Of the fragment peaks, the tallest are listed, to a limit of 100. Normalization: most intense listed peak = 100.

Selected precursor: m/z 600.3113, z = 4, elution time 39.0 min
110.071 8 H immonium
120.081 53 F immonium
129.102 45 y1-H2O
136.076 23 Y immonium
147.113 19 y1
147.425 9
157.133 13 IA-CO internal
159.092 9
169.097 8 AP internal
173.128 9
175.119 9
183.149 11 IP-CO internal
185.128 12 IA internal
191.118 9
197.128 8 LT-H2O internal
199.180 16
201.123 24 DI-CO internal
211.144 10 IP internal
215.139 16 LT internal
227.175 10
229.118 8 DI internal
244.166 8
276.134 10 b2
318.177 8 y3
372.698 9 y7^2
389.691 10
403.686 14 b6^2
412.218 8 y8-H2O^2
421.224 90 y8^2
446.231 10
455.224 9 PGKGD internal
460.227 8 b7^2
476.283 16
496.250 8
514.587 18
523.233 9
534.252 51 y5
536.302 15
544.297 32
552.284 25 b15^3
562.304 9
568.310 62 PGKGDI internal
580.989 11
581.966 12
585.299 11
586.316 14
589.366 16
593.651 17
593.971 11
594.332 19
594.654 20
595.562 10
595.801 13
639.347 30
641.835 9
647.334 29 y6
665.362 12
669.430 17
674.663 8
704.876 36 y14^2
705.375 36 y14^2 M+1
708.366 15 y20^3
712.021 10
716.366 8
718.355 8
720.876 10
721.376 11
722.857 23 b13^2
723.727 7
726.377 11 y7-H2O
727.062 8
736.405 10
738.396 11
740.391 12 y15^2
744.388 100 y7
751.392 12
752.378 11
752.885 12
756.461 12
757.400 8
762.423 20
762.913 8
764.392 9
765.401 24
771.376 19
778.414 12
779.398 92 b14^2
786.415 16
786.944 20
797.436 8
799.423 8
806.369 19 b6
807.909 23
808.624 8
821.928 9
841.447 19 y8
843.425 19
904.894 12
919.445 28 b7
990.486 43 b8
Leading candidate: FQYHMVIAPGKGDIPPLTDNGK
Est. probability: 0.99
Formula: C109H168N28O31S
Theoretical neutral mass: 2397.2151 Da
Mass error: +0.4 ppm
Intensity explained: 56%
Bonds covered: 11 of 21
Observed mass: 2397.216 Da

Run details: Sample conditions: run type: standard. The method of fragmentation was HCD. Material: synthetic peptides.